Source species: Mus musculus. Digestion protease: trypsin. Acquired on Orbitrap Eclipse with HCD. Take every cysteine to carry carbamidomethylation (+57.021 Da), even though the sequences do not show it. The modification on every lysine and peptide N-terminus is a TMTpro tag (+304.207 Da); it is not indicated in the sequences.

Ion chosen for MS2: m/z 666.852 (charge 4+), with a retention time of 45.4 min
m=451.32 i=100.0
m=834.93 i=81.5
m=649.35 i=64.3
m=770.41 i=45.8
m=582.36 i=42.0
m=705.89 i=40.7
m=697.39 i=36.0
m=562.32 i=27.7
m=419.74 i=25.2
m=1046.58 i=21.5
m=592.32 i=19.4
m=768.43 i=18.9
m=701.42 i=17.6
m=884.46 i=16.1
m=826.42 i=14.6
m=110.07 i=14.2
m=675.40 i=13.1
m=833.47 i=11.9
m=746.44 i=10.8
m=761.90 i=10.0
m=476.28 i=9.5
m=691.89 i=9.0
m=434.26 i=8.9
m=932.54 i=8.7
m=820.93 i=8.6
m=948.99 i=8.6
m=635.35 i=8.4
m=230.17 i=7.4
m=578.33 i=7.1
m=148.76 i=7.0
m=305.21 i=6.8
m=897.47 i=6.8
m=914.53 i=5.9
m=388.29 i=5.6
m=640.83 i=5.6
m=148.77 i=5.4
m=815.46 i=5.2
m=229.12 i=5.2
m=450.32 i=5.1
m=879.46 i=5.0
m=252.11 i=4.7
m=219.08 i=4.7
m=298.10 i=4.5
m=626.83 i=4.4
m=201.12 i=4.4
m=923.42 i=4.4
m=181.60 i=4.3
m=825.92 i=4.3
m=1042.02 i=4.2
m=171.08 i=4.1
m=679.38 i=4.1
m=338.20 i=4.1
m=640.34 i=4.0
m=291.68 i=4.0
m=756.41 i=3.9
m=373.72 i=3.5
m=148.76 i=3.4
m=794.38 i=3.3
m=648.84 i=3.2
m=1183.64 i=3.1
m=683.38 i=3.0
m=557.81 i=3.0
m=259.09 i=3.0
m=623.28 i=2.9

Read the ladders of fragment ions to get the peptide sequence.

The precursor at m/z 666.852, charge 4+, has a neutral mass of 2663.379 Da.

y series, C-terminal residue first, counted from water plus a proton (19.018):
y1 451.32: +432.30 = K(+304.21)
y2 582.36: +131.04 = M
y3 697.39: +115.03 = D
y4 768.43: +71.04 = A
y5 897.47: +129.04 = E
The whole peptide (MH+) lies 1766.92 above the last y ion, matching an unread stretch

b series, reading in from the N-terminus, initial value a proton (1.007):
b1 434.26: +433.25 = E with the terminal +304.21
b2 562.32: +128.06 = Q
b3 675.40: +113.08 = L/I
b4 746.44: +71.04 = A
b5 833.47: +87.03 = S
b6 932.54: +99.07 = V
b7 1046.58: +114.04 = N
b8 1183.64: +137.06 = H

Joining the ladders at b 1183.64 and y 897.47: 584.28 = an unread stretch

From these steps alone: EQLASVNH<584.28>EADMK. Mass does not tell L from I, so L stands for either.

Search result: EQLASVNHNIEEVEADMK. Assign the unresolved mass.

584.28 = NIEEV (calculated 584.281)
Peptide mass: 2663.372 Da (calculated).

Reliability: 99%
Identified fragments:
m/z 110.07: imm(H)
m/z 201.12: int EV-CO
m/z 229.12: int EV
m/z 252.11: int NH
m/z 259.09: int EE
m/z 291.68: y2++
m/z 305.21: tag ion
m/z 434.26: b1
m/z 451.32: y1
m/z 562.32: b2
m/z 582.36: y2
m/z 592.32: b8++
m/z 640.34: b9-H2O++
m/z 640.83: b9-NH3++
m/z 649.35: b9++
m/z 675.40: b3
m/z 679.38: y3-H2O
m/z 697.39: y3
m/z 705.89: b10++
m/z 746.44: b4
m/z 761.90: b11-NH3++
m/z 768.43: y4
m/z 770.41: b11++
m/z 815.46: b5-H2O
m/z 825.92: b12-H2O++
m/z 826.42: b12-NH3++
m/z 833.47: b5
m/z 834.93: b12++
m/z 879.46: y5-H2O
m/z 884.46: b13++
m/z 897.47: y5
m/z 914.53: b6-H2O
m/z 932.54: b6
m/z 948.99: b14++
m/z 1042.02: b16++
m/z 1046.58: b7
m/z 1183.64: b8